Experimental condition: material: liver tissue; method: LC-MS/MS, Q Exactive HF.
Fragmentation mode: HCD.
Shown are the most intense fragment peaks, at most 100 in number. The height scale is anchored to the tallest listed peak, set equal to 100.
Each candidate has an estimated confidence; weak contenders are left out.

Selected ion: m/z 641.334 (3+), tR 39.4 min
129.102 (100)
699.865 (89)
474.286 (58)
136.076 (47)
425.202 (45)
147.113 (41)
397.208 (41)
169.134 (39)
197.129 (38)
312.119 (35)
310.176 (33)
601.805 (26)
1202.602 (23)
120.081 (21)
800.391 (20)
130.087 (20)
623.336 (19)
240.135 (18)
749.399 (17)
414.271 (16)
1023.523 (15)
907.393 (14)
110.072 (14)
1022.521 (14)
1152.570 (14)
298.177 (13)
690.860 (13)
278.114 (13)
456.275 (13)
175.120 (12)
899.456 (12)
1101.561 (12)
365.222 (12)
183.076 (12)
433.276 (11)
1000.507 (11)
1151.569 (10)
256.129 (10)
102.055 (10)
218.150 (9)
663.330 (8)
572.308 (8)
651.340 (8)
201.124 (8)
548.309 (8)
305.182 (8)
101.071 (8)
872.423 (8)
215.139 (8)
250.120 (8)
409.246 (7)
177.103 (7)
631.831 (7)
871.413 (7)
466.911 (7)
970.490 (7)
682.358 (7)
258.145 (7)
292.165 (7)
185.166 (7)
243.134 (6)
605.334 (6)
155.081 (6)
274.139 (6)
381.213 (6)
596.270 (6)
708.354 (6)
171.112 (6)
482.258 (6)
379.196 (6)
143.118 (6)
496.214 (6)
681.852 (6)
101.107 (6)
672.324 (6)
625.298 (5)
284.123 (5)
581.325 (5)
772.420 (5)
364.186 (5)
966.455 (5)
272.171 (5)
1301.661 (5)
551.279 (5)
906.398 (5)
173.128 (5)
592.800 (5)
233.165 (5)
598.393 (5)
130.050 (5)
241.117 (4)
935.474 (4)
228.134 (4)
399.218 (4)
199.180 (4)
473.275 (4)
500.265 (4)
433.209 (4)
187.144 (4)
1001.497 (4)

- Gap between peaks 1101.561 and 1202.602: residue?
  The interval measures 101.041 and matches threonine (T), residue mass 101.048.

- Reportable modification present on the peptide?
  Yep: cyclisation to pyroglutamate on the N-terminus.

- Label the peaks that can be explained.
  147.11 (y1), 305.18 (y3), 433.28 (y4), 548.31 (y5), 663.33 (y6), 800.39 (y7), 899.46 (y8), 1000.51 (y9), 1101.56 (y10), 551.28 (y10++), 1202.60 (y11), 601.81 (y11++), 1301.66 (y12), 651.34 (y12++), 699.87 (y13++), 749.40 (y14++), 183.08 (b2), 312.12 (b3), 425.20 (b4), 129.10 (y1-H2O), 130.09 (y1-NH3), 592.80 (y11-H2O++), 690.86 (y13-H2O++), 155.08 (a2), 284.12 (a3), 397.21 (a4), 298.18 (int(PVT)), 496.21 (int(HDDK)), 101.07 (immonium Q), 101.11 (immonium K), 102.06 (immonium E), 110.07 (immonium H)

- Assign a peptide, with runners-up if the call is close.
  [Gln->pyro-Glu]-QAEIVPVTTTVHDDKGTK [very high]

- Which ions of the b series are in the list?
  b2, b3 and b4.

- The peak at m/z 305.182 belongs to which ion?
  m/z 305.182 is assigned as y3, that is, the last 3 residues (GTK), charge 1+.